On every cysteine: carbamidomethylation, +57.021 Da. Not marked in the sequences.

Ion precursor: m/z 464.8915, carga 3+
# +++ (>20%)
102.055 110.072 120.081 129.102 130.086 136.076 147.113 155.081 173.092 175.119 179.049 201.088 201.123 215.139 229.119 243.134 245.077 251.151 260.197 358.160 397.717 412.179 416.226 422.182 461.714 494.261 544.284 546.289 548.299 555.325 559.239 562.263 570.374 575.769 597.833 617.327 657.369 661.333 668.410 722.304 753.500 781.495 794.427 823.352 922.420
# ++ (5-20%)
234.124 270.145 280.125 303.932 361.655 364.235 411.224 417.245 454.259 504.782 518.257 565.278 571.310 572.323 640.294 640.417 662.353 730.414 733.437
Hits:
1. LEDIVTYHCSR: very high
Precursor mass error: +1.7 ppm | Backbone bonds with an ion: 9 of 10 | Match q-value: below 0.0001 | Observed mass: 1391.653 Da | Residues whose order the peaks leave open: C9-S10
Identified fragments: y1 (175.119) | y3 (422.182) | y4 (559.239) | y4++ (280.125) | y5 (722.304) | y5++ (361.655) | y6 (823.352) | y6++ (412.179) | y7 (922.420) | y7++ (461.714) | y8++ (518.257) | y9++ (575.769) | y10++ (640.294) | b2 (243.134) | b3 (358.160) | a2 (215.139) | immonium E (102.055) | immonium H (110.072) | immonium Y (136.076)
Looks chimeric with: AEVSTIHLQSPGR, 3+, precursor 465.59. Ions: b2 (201.088) | y4 (416.226) | y5 (544.284) | y6 (657.369) | y7 (794.427)

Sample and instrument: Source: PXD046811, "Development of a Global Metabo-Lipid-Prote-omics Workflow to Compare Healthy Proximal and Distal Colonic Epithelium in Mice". The biological source of the sample is Mus musculus. Recorded for this sample: genotype: wild type; health: healthy. The digestion used trypsin. Mass spectrometer: Q Exactive HF-X. Fragmentation method: HCD.